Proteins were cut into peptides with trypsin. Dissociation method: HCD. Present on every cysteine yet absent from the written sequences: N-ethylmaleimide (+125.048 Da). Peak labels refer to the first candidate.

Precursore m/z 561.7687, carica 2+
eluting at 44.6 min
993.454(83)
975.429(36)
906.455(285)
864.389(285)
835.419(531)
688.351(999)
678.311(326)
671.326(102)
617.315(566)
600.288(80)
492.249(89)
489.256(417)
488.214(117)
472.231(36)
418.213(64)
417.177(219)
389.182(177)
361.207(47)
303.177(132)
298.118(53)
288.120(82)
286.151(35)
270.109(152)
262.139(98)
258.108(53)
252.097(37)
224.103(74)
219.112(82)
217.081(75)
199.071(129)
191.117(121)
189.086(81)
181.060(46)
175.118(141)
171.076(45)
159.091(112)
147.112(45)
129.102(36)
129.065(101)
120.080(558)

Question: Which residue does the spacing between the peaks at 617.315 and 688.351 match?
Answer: A residue mass of 71.037, that of alanine (A), matches the observed gap of 71.036.

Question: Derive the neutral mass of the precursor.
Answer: 1121.523 Da, where the mass equals 2 times (m/z − 1.00728).

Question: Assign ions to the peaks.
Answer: 120.080 -> F immonium, 159.091 -> W immonium, 175.118 -> y1, 189.086 -> a2, 191.117 -> int(AF-CO), 199.071 -> b2-H2O, 217.081 -> b2, 219.112 -> int(AF), 270.109 -> b3-H2O, 286.151 -> y2-NH3, 288.120 -> b3, 303.177 -> y2, 417.177 -> b4-H2O, 418.213 -> y6^2, 472.231 -> y3-NH3, 488.214 -> b5-H2O, 489.256 -> y3, 600.288 -> y4-NH3, 617.315 -> y4, 671.326 -> y5-NH3, 688.351 -> y5, 835.419 -> y6, 906.455 -> y7

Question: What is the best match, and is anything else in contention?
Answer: ESAFAQWQR
Match confidence: 99%
Alternatives: none close
Probable co-eluting peptide: GAEWGEMVDK, charge 2, m/z 561.25; its peaks: 129.065 -> b2, 147.112 -> y1, 258.108 -> b3, 262.139 -> y2, 361.207 -> y3, 492.249 -> y4, 678.311 -> y6, 864.389 -> y7